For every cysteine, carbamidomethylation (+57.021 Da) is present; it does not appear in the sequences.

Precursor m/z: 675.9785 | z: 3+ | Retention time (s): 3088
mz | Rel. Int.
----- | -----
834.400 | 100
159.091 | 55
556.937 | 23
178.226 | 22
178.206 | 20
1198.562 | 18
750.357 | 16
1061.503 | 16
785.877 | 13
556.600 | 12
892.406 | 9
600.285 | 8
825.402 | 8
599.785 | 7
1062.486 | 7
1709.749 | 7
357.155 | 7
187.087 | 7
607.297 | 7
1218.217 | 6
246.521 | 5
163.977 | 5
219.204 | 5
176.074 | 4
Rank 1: DGWPAMGIHGDK(gg)SQQER, very likely
PTMs: a diglycine remnant of ubiquitin on K12 | Calculated monoisotopic mass: 2024.9123 Da | Precursor error: +0.7 ppm | Backbone bonds with an ion: 5 of 16 | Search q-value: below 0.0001 | Measured neutral mass: 2024.914 Da | Order not fixed by the main ion series: D1-W3, M6-I8, G10-R17
Fragment ions:
- 159.091: immonium W
- 599.785: y(9)²⁺
- 600.285: y(9)²⁺+i
- 750.357: y(12)²⁺
- 785.877: y(13)²⁺
- 825.402: y(14)-H2O²⁺
- 834.400: y(14)²⁺
- 1061.503: y(8)
- 1198.562: y(9)

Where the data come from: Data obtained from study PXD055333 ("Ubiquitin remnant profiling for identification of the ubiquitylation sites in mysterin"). Sampled organism(s): Homo sapiens. Sample conditions: strain: HEK293T; material: cells; genotype: mysterin RING finger mutant (H4014N) overexpression; extract: K-ε-GG ubiquitin remnant peptide enrichment. Digestion of the proteins employed trypsin. Instrument: Orbitrap Fusion Lumos; fragmentation: HCD.